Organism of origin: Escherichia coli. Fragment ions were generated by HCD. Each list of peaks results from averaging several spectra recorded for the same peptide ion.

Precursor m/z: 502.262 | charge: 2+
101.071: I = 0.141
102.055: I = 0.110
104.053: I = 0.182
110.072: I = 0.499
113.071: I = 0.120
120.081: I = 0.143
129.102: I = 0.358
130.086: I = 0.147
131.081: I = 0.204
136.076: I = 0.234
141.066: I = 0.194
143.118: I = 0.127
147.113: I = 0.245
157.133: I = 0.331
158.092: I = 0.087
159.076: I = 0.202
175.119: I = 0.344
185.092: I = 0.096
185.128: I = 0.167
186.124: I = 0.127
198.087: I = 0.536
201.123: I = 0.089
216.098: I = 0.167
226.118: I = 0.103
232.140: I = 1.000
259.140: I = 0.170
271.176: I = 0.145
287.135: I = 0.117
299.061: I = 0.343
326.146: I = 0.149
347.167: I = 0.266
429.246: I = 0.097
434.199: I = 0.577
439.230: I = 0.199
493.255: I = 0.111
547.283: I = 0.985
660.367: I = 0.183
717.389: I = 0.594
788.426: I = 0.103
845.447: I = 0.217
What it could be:
1. GTGAGIISN[Deamidated]GR, secure
Modified residues: deamidation on N9; Elemental formula: C40H70N14O16; Monoisotopic mass: 1002.5094 Da; Cleavages seen: 9 of 10; Species: Escherichia coli; Order taken from the database: G1-T2
Explained peaks:
  131.081 a2
  141.066 b2-H2O
  158.092 y1-NH3
  159.076 b2
  175.119 y1
  198.087 b3-H2O
  201.123 int. IS
  216.098 b3
  232.140 y2
  259.140 a4
  287.135 b4
  326.146 b5-H2O
  347.167 y3
  434.199 y4
  439.230 b6-H2O
  493.255 prec-H2O++
  547.283 y5
  660.367 y6
  717.389 y7
  788.426 y8
  845.447 y9